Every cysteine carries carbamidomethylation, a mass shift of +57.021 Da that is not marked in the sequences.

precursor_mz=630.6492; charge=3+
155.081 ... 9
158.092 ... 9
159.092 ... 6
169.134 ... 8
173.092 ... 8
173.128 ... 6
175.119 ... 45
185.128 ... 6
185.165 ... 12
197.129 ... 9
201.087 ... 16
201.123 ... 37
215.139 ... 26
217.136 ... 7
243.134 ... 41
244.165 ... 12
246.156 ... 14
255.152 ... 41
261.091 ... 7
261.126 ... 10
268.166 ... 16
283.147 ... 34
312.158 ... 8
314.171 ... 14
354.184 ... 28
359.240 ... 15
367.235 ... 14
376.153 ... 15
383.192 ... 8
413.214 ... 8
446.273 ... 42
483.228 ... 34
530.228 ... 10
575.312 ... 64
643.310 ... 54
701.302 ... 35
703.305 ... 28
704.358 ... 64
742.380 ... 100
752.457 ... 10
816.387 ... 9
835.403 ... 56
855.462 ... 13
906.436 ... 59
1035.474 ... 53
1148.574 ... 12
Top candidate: M[+15.9949]IDPGLVIEAMEESLAR
Conf.: high
Lower-ranked matches: none
Modified residues: oxidation on M1
Monoisotopic mass: 1888.9274 Da
Bond coverage: 14 of 16
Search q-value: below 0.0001
Protein match: Transcription termination/antitermination protein NusA (nusA, Q5LWL2)
Organism: Ruegeria pomeroyi
Precursor neutral mass: 1888.926 Da
Annotation: 175.12 y1+ | 246.16 y2+ | 359.24 y3+ | 446.27 y4+ | 575.31 y5+ | 704.36 y6+ | 835.40 y7+ | 906.44 y8+ | 1035.47 y9+ | 1148.57 y10+ | 261.13 b2+ | 376.15 b3+ | 530.23 b5+ | 643.31 b6+ | 742.38 b7+ | 855.46 b8+ | 158.09 y1-NH3+ | 197.13 b2-CH4SO+ | 312.16 b3-CH4SO+ | 155.08 internal-PG | 173.09 internal-EA-CO | 173.13 internal-SL-CO | 185.13 internal-LA | 201.09 internal-EA | 201.12 internal-SL | 215.14 internal-IE-CO | 243.13 internal-IE | 261.09 internal-ME | 268.17 internal-PGL | 314.17 internal-IEA | 367.24 internal-PGLV | 383.19 internal-IDPG

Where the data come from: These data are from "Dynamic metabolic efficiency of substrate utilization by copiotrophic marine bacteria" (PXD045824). The study covers Alteromonas macleodii and Ruegeria pomeroyi DSS-3. Experimental condition: strain: DSS-3; material: cells; medium: acetate. The proteins had been digested by trypsin. Recorded on Orbitrap Fusion.